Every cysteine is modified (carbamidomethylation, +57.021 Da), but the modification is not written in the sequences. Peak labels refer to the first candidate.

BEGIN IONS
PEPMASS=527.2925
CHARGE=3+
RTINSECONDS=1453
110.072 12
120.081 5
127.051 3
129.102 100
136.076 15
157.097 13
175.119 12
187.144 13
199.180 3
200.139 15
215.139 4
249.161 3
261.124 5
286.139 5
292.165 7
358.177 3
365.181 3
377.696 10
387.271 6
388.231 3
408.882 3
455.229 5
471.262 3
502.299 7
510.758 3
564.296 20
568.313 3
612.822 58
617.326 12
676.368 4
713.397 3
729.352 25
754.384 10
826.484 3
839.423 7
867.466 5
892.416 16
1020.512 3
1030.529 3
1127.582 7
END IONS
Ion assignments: 110.072 -> immonium H; 129.102 -> a2; 136.076 -> immonium Y; 157.097 -> b2; 175.119 -> y1; 200.139 -> a3; 261.124 -> int. PY; 358.177 -> int. PPY; 377.696 -> y6^2+; 387.271 -> y3; 471.262 -> int. PPYL; 502.299 -> y4; 564.296 -> y9^2+; 612.822 -> y10^2+; 617.326 -> y5; 713.397 -> b7; 754.384 -> y6; 826.484 -> b8; 867.466 -> y7; 1030.529 -> y8; 1127.582 -> y9
Sequences that fit: {"GVAKPPYLHDDVIR": "very high"}
Calculated mass: 1578.8518 Da
Share of listed intensity explained: 73%
Bond coverage: 10 of 13
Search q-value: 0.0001
Protein: Uncharacterized protein (MXAN_1147, Q1DD66)
Species: Myxococcus xanthus
Precursor neutral mass: 1578.856 Da
Order not fixed by the main ion series: G1-V2, A3-K4, V12-I13

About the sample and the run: organism=Myxococcus xanthus DK 1622. The sample: strain: DK1622 derivative. Enzyme: trypsin. Spectra were acquired on Q Exactive.